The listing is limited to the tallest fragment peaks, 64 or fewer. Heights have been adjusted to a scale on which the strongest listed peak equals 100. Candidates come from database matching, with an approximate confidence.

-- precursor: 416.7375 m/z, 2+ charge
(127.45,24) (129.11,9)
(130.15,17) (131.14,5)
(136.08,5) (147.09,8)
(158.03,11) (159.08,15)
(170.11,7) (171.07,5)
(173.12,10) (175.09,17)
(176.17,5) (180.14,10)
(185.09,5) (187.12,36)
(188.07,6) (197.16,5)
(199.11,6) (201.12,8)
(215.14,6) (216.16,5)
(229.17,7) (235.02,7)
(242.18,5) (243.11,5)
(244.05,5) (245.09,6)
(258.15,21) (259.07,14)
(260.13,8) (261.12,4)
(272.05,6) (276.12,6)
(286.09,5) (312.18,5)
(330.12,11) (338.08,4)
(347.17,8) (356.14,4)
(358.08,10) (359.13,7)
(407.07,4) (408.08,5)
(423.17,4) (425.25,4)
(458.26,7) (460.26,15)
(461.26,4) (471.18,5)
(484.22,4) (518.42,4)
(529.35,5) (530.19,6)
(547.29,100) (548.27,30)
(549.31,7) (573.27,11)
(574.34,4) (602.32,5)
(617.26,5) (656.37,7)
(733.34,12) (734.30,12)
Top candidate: VWSLATR
Conf.: 99%
Elemental formula: C38H61N11O10; Monoisotopic mass: 831.4603 Da; Precursor mass error: +0.2 ppm; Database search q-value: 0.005; Species: Trichodesmium erythraeum
Matched peaks:
y5: 547.29
y5 iso1: 548.27
a2 or y2-H2O: 258.15
y1: 175.09
immonium W: 159.08
y4: 460.26
y6: 733.34
y3-NH3: 330.12
y1-NH3: 158.03
y3: 347.17
a4: 458.26
y2: 276.12
b2: 286.09
y4 iso1: 461.26

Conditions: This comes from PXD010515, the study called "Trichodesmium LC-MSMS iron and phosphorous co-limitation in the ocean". Species sampled: Trichodesmium erythraeum IMS101. Protein digestion was performed with trypsin. Instrument | Orbitrap Fusion. Fragment masses are of low resolution, good to about 0.5 m/z.